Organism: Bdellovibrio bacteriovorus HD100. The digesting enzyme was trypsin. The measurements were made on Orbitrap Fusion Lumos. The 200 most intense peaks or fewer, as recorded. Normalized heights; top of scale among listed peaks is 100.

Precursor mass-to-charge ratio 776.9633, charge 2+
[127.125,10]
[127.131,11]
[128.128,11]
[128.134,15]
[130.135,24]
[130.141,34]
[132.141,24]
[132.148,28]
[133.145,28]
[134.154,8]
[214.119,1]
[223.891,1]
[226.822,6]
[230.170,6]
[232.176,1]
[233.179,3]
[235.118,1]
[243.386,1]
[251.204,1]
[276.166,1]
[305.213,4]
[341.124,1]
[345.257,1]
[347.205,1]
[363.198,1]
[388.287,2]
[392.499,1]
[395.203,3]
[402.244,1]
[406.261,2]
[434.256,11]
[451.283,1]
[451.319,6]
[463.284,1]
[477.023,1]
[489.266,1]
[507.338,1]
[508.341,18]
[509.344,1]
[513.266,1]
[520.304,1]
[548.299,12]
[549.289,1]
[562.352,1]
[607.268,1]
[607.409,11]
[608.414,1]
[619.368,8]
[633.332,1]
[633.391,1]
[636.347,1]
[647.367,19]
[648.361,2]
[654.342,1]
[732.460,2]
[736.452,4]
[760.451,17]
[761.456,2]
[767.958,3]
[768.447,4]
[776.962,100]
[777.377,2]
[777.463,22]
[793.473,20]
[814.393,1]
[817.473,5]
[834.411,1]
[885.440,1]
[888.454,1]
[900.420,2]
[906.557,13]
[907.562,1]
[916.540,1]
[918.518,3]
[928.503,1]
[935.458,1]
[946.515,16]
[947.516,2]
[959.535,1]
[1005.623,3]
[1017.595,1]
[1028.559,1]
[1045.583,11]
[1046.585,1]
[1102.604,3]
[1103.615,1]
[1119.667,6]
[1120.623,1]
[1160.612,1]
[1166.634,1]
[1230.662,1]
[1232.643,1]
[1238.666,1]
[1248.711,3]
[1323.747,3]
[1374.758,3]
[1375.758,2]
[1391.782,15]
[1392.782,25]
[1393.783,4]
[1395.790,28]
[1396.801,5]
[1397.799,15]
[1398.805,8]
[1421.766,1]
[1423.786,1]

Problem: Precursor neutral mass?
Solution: Neutral mass = 2 × (m/z − 1.00728) = 1551.912 Da.

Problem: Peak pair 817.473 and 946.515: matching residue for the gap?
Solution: The gap amounts to 129.042; the matching residue is glutamate (E) at residue mass 129.043.

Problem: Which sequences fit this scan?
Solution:
* [+304.2071]-ENVLGEVGK[+304.2071], probability 99%

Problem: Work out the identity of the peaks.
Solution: y1 = 451.319; y2 = 508.341; y3 = 607.409; y4 = 736.452; y5 = 793.473; y6 = 906.557; y7 = 1005.623; y8 = 1119.667; b1 = 434.256; b2 = 548.299; b3 = 647.367; b4 = 760.451; b5 = 817.473; b6 = 946.515; b7 = 1045.583; b8 = 1102.604; b6-H2O = 928.503; b7-NH3 = 1028.559; a1 = 406.261; a2 = 520.304; a3 = 619.368; a4 = 732.460; a6 = 918.518; a7 = 1017.595; parent-H2O²⁺ = 767.958; parent-NH3²⁺ = 768.447; parent²⁺ = 776.962; int NV = 214.119; cleaved tag = 305.213; reporter ion = 127.125; reporter ion = 127.131; reporter ion = 128.128; reporter ion = 128.134; reporter ion = 130.135; reporter ion = 130.141; reporter ion = 132.141; reporter ion = 132.148; reporter ion = 133.145; reporter ion = 134.154; y2 13C = 509.344; y3 13C = 608.414; b4 13C = 761.456; parent²⁺ 13C = 777.463; y6 13C = 907.562; b6 13C = 947.516; b7 13C = 1046.585; b8 13C = 1103.615

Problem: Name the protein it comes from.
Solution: Short/branched chain specific acyl-CoA dehydrogenase, mitochondrial (Bd1973, Q6MLN4), residues 230 to 238.

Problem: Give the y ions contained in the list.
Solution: y1, y2, y3, y4, y5, y6, y7 and y8.

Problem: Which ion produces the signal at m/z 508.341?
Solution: At m/z 508.341 the ion is y2, which denotes the last 2 residues (GK), charge 1+.